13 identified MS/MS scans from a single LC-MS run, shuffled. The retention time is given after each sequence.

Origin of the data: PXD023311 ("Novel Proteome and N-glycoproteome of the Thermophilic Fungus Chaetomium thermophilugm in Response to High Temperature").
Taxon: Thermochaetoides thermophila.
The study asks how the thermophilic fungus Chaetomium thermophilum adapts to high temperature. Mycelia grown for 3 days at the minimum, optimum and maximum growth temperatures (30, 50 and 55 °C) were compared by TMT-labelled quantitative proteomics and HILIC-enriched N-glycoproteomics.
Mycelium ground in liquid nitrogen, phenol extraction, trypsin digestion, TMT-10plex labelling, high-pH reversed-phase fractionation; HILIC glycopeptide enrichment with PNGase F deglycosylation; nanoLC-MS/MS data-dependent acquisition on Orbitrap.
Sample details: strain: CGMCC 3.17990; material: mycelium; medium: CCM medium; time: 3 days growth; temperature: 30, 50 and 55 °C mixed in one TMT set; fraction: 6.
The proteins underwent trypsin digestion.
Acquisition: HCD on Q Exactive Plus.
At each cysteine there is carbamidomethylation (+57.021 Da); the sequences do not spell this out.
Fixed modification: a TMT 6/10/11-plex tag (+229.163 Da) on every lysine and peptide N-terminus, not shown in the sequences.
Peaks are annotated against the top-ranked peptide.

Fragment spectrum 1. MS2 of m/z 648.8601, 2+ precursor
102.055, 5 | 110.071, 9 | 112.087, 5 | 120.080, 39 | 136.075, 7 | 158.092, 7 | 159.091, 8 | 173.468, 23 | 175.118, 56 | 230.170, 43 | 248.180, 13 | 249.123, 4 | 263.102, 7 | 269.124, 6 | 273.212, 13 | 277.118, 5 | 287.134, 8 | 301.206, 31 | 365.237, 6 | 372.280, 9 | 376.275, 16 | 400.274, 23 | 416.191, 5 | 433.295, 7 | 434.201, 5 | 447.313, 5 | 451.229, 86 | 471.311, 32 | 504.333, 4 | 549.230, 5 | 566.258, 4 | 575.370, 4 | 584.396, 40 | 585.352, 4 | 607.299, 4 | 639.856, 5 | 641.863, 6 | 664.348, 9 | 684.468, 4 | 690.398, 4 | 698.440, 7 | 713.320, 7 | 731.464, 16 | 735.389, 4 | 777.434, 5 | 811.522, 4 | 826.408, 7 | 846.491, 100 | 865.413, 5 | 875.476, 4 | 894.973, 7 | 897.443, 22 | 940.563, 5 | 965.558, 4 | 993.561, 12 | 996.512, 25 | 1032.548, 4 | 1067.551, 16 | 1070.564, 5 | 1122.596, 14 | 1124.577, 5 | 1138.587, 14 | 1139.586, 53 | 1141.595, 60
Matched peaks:
175.118	y1 +R
451.229	y3 +FE
566.258	y4 +D
713.320	y5 +F
826.408	y6 +L
897.443	y7 +A
996.512	y8 +V
301.206	b1 +A
400.274	b2 +V
471.311	b3 +A
584.396	b4 +L
731.464	b5 +F
846.491	b6 +D
993.561	b7 +F
1122.596	b8 +E
158.092	y1-NH3
287.134	y2-NH3
434.201	y3-NH3
549.230	y4-NH3
273.212	a1
372.280	a2
965.558	a7
639.856	precursor-H2O++
249.123	int FE-CO
263.102	int FD
277.118	int FE
102.055	immonium E
112.087	immonium R-NH3
120.080	immonium F
230.170	tag ion
Sequence: AVALFDFER
How sure: 99%
Retention time: 30.4 min

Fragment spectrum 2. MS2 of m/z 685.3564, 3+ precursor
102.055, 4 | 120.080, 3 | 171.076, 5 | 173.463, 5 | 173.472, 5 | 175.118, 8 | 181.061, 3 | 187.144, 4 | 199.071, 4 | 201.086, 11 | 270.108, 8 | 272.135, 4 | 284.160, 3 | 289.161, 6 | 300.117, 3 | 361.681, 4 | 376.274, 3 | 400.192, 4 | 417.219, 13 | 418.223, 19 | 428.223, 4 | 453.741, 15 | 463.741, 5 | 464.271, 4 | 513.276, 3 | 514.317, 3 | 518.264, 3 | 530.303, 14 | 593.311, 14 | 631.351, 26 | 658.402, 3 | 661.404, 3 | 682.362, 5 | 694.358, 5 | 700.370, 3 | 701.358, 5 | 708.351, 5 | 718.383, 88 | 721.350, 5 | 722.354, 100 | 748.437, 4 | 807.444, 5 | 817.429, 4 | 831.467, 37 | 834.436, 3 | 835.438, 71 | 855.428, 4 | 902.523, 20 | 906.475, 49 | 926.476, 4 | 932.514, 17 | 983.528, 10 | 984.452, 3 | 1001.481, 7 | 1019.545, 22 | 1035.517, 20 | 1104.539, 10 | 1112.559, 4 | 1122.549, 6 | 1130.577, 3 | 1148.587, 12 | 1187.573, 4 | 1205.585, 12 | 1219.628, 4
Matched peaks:
175.118	y1 +R
289.161	y2 +N
417.219	y3 +Q
530.303	y4 +L
631.351	y5 +T
718.383	y6 +S
831.467	y7 +L
932.514	y8 +T
1019.545	y9 +S
1148.587	y10 +E
1219.628	y11 +A
464.271	b2 +SF
593.311	b3 +E
722.354	b4 +E
835.438	b5 +L
906.475	b6 +A
1035.517	b7 +E
1122.549	b8 +S
272.135	y2-NH3
400.192	y3-NH3
513.276	y4-NH3
700.370	y6-H2O
701.358	y6-NH3
1130.577	y10-H2O
817.429	b5-H2O
1104.539	b8-H2O
1205.585	b9-H2O
694.358	a4
807.444	a5
201.086	int AE
102.055	immonium E
120.080	immonium F
Sequence: SFEELAESTLSTLQNR
How sure: 99%
Retention time: 34.6 min

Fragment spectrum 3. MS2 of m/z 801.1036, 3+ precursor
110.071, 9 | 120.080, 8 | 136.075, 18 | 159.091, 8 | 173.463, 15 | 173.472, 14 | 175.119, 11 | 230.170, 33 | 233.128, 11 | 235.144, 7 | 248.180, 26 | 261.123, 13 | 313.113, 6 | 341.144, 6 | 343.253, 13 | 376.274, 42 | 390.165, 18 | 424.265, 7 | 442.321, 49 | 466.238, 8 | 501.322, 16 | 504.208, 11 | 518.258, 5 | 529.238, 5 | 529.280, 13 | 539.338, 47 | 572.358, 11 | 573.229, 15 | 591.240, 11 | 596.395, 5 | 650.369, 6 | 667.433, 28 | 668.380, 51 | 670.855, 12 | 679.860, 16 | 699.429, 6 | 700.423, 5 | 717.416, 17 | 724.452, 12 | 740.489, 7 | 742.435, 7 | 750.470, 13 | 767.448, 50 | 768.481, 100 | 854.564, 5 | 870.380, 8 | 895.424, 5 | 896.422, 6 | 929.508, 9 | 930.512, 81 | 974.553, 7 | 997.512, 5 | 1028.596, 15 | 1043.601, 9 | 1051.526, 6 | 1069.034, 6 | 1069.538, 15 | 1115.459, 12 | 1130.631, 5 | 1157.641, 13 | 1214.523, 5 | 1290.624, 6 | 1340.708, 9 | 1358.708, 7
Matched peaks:
376.274	y1 +K
539.338	y2 +Y
668.380	y3 +E
767.448	y4 +V
930.512	y5 +Y
1043.601	y6 +I
1130.631	y7 +S
343.253	b1 +L
442.321	b2 +V
596.395	b4 +PG
667.433	b5 +A
768.481	b6 +T
1028.596	b8 +PY
1157.641	b9 +E
1358.708	b11 +NS
650.369	y3-H2O
750.470	b6-H2O
1340.708	b11-H2O
740.489	a6
233.128	int PY-CO
261.123	int PY
390.165	int PYE
504.208	int PYEN
591.240	int PYENS
136.075	immonium Y
230.170	tag ion
Sequence: LVPGATPYENSIYVEYK
How sure: 99%
Retention time: 28.8 min

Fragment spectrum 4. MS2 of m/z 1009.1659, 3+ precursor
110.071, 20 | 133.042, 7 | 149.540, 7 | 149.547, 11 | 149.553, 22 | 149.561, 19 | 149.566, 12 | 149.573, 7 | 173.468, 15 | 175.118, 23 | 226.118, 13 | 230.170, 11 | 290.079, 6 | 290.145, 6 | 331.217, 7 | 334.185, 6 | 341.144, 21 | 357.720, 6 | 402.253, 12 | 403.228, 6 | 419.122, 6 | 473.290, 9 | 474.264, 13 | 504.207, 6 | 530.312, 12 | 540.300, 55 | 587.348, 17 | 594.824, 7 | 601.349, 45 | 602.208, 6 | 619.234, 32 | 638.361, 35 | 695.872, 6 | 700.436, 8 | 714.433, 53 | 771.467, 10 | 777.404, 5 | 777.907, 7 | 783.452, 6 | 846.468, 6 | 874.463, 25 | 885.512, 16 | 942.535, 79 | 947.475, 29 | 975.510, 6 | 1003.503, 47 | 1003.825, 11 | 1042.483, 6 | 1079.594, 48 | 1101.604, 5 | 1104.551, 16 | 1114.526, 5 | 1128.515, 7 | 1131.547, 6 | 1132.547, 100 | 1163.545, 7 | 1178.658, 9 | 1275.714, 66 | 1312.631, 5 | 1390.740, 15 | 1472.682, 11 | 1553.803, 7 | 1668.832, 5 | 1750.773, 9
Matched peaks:
175.118	y1 +R
290.145	y2 +D
403.228	y3 +I
474.264	y4 +A
587.348	y5 +L
700.436	y6 +I
771.467	y7 +A
885.512	y8 +N
942.535	y9 +G
1079.594	y10 +H
540.300	y10++
1178.658	y11 +V
1275.714	y12 +P
638.361	y12++
1390.740	y13 +D
695.872	y13++
1553.803	y14 +Y
777.404	y14++
1668.832	y15 +D
947.475	y17++ +PQ
1312.631	y24++
331.217	b1 +T
402.253	b2 +A
473.290	b3 +A
530.312	b4 +G
601.349	b5 +A
714.433	b6 +L
874.463	b7 +C
1003.503	b8 +E
1132.547	b9 +E
1472.682	b12 +PQD
1750.773	b14 +YD
1042.483	b17++ +PVH
1114.526	b9-H2O
846.468	a7
975.510	a8
1104.551	a9
226.118	int PQ
290.079	int CE
334.185	int PVH
341.144	int PQD
419.122	int CEE
504.207	int PQDY
619.234	int PQDYD
110.071	immonium H
133.042	immonium C(cam)
230.170	tag ion
777.907	y14++ isotope
Sequence: TAAGALCEEPQDYDPVHGNAILAIDR
How sure: 99%
Retention time: 24.7 min

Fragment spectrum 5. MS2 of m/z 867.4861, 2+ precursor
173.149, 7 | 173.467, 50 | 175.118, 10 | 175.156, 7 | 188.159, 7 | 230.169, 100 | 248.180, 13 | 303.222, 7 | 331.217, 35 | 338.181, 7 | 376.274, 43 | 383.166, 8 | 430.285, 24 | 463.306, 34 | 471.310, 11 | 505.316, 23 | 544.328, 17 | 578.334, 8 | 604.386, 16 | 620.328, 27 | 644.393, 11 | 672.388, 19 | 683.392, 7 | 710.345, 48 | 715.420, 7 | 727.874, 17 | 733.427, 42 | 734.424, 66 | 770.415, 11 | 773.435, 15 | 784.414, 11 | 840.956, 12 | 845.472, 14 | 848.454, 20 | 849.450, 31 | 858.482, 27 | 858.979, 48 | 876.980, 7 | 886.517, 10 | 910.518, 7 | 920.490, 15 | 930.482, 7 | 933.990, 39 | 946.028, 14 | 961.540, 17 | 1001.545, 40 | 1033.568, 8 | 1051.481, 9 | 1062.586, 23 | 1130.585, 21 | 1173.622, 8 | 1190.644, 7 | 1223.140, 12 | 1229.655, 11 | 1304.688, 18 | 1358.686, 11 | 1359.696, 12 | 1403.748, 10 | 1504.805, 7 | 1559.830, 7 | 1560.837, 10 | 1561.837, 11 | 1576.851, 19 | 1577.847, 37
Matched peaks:
376.274	y1 +K
505.316	y2 +E
604.386	y3 +V
733.427	y4 +E
848.454	y5 +D
961.540	y6 +L
1062.586	y7 +T
1190.644	y8 +Q
1304.688	y9 +N
1403.748	y10 +V
331.217	b1 +T
430.285	b2 +V
544.328	b3 +N
672.388	b4 +Q
773.435	b5 +T
886.517	b6 +L
1001.545	b7 +D
1130.585	b8 +E
1229.655	b9 +V
1358.686	b10 +E
715.420	y4-H2O
1173.622	y8-NH3
303.222	a1
644.393	a4
858.482	precursor-H2O++
858.979	precursor-NH3++
230.169	tag ion
1359.696	b10 isotope
Sequence: TVNQTLDEVEK
How sure: 99%
Retention time: 19.9 min

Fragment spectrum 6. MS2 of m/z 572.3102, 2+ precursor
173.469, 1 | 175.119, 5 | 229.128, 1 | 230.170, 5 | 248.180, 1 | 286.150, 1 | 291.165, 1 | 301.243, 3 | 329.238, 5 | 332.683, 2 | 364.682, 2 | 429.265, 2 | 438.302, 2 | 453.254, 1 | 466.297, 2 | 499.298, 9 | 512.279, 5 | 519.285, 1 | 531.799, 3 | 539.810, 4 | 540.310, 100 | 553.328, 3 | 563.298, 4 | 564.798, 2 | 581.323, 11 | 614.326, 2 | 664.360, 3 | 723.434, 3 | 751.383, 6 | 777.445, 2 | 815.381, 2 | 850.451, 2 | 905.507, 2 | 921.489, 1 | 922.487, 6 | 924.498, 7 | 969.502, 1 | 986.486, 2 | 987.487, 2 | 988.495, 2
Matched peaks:
175.119	y1 +R
563.298	y4 +M[Oxidation]IQ
815.381	y6 +HD
329.238	b1 +V
466.297	b2 +H
581.323	b3 +D
364.682	b4++ +M[Oxidation]
969.502	b6 +IQ
286.150	y2-NH3
499.298	y4-CH4SO
614.326	y5-CH4SO
751.383	y6-CH4SO
664.360	b4-CH4SO
777.445	b5-CH4SO
905.507	b6-CH4SO
301.243	a1
438.302	a2
553.328	a3
540.310	precursor-CH4SO++
230.170	tag ion
Sequence: VHDM[Oxidation]IQR
How sure: 99%
Retention time: 7.1 min

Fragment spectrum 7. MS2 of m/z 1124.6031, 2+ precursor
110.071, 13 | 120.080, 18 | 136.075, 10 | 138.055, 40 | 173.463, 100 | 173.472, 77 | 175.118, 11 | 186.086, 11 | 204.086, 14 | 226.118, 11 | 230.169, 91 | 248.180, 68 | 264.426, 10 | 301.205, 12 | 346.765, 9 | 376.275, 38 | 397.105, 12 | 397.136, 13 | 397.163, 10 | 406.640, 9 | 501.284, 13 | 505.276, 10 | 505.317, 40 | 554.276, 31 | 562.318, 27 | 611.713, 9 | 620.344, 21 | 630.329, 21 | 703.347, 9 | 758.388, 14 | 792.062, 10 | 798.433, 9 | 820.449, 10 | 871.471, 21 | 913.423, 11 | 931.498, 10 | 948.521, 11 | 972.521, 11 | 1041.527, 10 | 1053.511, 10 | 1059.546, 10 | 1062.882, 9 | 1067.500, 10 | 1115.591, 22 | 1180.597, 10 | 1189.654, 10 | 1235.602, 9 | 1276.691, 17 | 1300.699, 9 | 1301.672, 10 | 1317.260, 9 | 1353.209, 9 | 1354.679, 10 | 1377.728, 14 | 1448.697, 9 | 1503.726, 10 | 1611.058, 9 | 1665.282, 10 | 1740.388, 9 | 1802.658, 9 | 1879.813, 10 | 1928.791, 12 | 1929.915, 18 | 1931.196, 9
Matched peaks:
376.275	y1 +K
505.317	y2 +E
620.344	y3 +D
820.449	y5 +TV
948.521	y6 +Q
1189.654	y8 +LQ
1276.691	y9 +S
1377.728	y10 +T
301.205	b1 +A
501.284	b3 +AE
630.329	b4 +E
758.388	b5 +Q
871.471	b6 +I
972.521	b7 +T
1059.546	b8 +S
1300.699	b10 +LQ
931.498	y6-NH3
1041.527	b8-H2O
1115.591	precursor-H2O++
230.169	tag ion
Sequence: AAEEQITSLQQTVDEK
How sure: 99%
Retention time: 24.4 min

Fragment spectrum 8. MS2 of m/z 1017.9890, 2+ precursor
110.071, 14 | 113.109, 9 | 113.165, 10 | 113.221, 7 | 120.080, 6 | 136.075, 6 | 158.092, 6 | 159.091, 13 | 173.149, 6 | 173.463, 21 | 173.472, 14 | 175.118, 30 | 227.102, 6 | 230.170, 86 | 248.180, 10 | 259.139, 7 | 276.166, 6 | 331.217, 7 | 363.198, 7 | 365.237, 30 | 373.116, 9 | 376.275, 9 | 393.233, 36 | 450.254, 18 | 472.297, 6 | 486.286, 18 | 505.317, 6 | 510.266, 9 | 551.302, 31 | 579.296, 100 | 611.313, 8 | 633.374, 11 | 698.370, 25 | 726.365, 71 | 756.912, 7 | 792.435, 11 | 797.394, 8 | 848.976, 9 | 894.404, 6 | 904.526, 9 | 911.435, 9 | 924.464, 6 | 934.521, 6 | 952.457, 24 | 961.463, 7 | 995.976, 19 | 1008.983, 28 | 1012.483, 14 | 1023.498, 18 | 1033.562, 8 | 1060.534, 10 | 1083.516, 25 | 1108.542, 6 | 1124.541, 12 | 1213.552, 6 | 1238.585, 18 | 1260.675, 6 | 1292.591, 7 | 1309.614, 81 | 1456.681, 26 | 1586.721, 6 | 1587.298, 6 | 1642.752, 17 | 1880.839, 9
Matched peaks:
175.118	y1 +R
276.166	y2 +T
363.198	y3 +S
510.266	y4 +F
611.313	y5 +T
797.394	y6 +W
911.435	y7 +N
1012.483	y8 +T
1083.516	y9 +A
1309.614	y11 +PE
1456.681	y12 +F
1642.752	y14 +GE
393.233	b1 +Y
450.254	b2 +G
579.296	b3 +E
726.365	b4 +F
952.457	b6 +PE
1023.498	b7 +A
1124.541	b8 +T
1238.585	b9 +N
158.092	y1-NH3
259.139	y2-NH3
894.404	y7-NH3
1292.591	y11-NH3
365.237	a1
551.302	a3
698.370	a4
924.464	a6
1008.983	precursor-H2O++
227.102	int PE
120.080	immonium F
136.075	immonium Y
159.091	immonium W
230.170	tag ion
Sequence: YGEFPEATNWTFSTR
How sure: 99%
Retention time: 29.3 min

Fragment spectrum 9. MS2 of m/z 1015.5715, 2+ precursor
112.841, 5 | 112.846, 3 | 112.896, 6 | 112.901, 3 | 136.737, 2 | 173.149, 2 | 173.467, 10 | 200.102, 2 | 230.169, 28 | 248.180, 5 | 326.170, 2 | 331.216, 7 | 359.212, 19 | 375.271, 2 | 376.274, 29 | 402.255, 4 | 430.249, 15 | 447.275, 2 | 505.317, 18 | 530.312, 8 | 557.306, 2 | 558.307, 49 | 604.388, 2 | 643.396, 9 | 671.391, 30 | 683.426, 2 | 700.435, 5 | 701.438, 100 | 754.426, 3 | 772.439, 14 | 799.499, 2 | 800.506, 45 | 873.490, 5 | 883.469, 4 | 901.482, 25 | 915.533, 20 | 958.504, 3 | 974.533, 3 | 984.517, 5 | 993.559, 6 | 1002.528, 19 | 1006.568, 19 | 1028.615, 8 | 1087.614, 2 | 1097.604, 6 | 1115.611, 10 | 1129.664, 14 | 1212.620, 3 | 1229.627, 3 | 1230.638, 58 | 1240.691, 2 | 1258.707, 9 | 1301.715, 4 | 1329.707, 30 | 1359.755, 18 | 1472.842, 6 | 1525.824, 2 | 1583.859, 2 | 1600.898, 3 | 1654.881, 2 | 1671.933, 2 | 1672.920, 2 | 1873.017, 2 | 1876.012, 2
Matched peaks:
376.274	y1 +K
505.317	y2 +E
604.388	y3 +V
701.438	y4 +P
800.506	y5 +V
915.533	y6 +D
1028.615	y7 +I
1129.664	y8 +T
1258.707	y9 +E
1359.755	y10 +T
1472.842	y11 +I
1600.898	y12 +Q
1671.933	y13 +A
359.212	b1 +E
430.249	b2 +A
558.307	b3 +Q
671.391	b4 +I
772.439	b5 +T
901.482	b6 +E
1002.528	b7 +T
1115.611	b8 +I
1230.638	b9 +D
1329.707	b10 +V
1525.824	b12 +PV
1654.881	b13 +E
683.426	y4-H2O
1240.691	y9-H2O
1583.859	y12-NH3
754.426	b5-H2O
883.469	b6-H2O
984.517	b7-H2O
1097.604	b8-H2O
1212.620	b9-H2O
331.216	a1
402.255	a2
530.312	a3
643.396	a4
873.490	a6
974.533	a7
1087.614	a8
1301.715	a10
1006.568	precursor-H2O++
200.102	int AQ
326.170	int PVE
230.169	tag ion
Sequence: EAQITETIDVPVEK
How sure: 99%
Retention time: 24.0 min

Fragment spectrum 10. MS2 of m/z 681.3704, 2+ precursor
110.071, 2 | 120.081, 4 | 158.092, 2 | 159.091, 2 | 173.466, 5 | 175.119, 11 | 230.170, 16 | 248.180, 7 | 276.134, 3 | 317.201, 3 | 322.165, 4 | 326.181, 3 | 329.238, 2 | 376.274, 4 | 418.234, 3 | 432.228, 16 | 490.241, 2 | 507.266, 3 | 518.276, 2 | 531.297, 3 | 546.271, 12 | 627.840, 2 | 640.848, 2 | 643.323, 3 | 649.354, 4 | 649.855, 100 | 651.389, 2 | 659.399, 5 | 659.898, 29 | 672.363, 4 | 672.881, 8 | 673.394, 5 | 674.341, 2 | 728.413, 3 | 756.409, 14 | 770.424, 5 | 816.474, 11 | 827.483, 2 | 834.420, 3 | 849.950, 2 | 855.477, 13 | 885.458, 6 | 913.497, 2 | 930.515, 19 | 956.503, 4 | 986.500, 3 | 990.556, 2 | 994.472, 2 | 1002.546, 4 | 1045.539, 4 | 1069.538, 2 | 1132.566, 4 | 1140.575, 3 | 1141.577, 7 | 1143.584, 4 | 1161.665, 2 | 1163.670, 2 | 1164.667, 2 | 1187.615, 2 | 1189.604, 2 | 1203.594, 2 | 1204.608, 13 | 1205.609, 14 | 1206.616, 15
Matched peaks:
175.119	y1 +R
507.266	y4 +FQG
816.474	y7 +PLV
930.515	y8 +N
1045.539	y9 +D
317.201	b1 +S
432.228	b2 +D
546.271	b3 +N
643.323	b4 +P
756.409	b5 +L
855.477	b6 +V
1002.546	b7 +F
1187.615	b9 +QG
158.092	y1-NH3
490.241	y4-NH3
518.276	a3
728.413	a5
827.483	a6
672.363	precursor-H2O++
120.081	immonium F
230.170	tag ion
Sequence: SDNPLVFQGR
How sure: 99%
Retention time: 19.5 min

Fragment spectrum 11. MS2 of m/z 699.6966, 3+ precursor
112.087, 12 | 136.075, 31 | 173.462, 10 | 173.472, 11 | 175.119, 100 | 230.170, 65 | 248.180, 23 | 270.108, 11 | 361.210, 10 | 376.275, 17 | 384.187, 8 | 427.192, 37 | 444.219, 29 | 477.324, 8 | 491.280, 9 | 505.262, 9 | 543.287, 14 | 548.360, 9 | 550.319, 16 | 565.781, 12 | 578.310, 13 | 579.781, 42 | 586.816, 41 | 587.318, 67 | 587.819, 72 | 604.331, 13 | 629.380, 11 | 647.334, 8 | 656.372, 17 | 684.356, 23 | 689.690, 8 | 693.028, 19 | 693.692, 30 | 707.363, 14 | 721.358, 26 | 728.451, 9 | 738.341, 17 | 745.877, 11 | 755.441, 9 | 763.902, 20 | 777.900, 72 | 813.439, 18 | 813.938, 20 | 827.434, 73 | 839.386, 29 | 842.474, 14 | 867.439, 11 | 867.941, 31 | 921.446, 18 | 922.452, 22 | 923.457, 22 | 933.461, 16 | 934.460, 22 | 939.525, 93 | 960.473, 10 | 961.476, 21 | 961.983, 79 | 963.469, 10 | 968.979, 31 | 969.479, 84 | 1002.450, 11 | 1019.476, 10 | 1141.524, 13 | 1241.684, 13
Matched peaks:
175.119	y1 +R
444.219	y4 +PGD
543.287	y5 +V
656.372	y6 +I
755.441	y7 +V
842.474	y8 +S
939.525	y9 +P
491.280	b3 +GGF
578.310	b4 +S
738.341	b5 +C
839.386	b6 +T
1002.450	b7 +Y
579.781	b8++ +R
721.358	b11++ +PSV
777.900	b12++ +I
827.434	b13++ +V
961.983	b16++ +PGD
427.192	y4-NH3
1141.524	b8-NH3
867.439	b14-NH3++
550.319	a4
693.692	precursor-H2O+++
270.108	int PGD
112.087	immonium R-NH3
136.075	immonium Y
230.170	tag ion
Sequence: GGFSCTYRPSVIVPGDR
How sure: 99%
Retention time: 19.3 min

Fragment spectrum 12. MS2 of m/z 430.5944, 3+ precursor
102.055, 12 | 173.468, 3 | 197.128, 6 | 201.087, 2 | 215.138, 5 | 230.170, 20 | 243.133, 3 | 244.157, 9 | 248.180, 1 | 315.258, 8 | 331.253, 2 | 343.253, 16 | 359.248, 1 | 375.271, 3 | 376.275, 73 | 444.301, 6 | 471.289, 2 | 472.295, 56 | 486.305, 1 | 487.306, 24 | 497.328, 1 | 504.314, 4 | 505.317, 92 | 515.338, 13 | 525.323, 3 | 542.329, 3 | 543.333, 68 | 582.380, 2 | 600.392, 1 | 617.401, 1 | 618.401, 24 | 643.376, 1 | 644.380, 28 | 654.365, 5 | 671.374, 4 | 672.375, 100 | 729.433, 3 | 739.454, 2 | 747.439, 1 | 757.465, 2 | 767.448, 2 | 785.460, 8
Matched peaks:
376.275	y1 +K
505.317	y2 +E
618.401	y3 +L
747.439	y4 +E
343.253	b1 +I
472.295	b2 +E
543.333	b3 +A
672.375	b4 +E
785.460	b5 +L
359.248	y1-NH3
487.306	y2-H2O
244.157	y2-H2O++
600.392	y3-H2O
729.433	y4-H2O
525.323	b3-H2O
654.365	b4-H2O
767.448	b5-H2O
315.258	a1
444.301	a2
515.338	a3
644.380	a4
757.465	a5
201.087	int EA
215.138	int EL-CO
243.133	int EL
102.055	immonium E
230.170	tag ion
Sequence: IEAELEK
How sure: 85%
Lower-ranked matches: LEAELEK, probability 10%
Leucine and isoleucine cannot be told apart here.
Retention time: 20.4 min

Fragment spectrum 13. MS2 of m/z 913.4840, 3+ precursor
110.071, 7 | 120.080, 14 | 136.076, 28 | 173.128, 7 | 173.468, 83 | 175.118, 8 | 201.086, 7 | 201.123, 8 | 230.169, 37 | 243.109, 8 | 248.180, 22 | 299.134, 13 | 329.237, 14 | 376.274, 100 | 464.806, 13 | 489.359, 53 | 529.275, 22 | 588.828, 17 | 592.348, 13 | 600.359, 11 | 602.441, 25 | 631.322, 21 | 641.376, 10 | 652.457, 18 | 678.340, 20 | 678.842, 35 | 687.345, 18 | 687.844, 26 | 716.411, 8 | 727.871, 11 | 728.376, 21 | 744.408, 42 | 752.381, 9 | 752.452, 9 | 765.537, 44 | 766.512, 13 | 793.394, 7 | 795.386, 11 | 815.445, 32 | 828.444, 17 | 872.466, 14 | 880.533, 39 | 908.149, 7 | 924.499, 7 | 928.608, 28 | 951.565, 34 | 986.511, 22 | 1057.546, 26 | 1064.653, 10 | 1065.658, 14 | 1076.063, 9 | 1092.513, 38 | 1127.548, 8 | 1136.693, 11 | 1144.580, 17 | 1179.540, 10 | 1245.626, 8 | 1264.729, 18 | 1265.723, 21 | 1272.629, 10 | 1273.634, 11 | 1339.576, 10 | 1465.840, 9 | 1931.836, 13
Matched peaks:
376.274	y1 +K
592.348	y3 +SE
752.381	y4 +C
1092.513	y7 +PEN
1179.540	y8 +S
1339.576	y9 +C
329.237	b1 +V
652.457	b4 +PLL
765.537	b5 +I
928.608	b6 +Y
136.076	immonium Y
230.169	tag ion
Sequence: VPLLIYLSGLTCSPENCSEK
How sure: 99%
Retention time: 36.7 min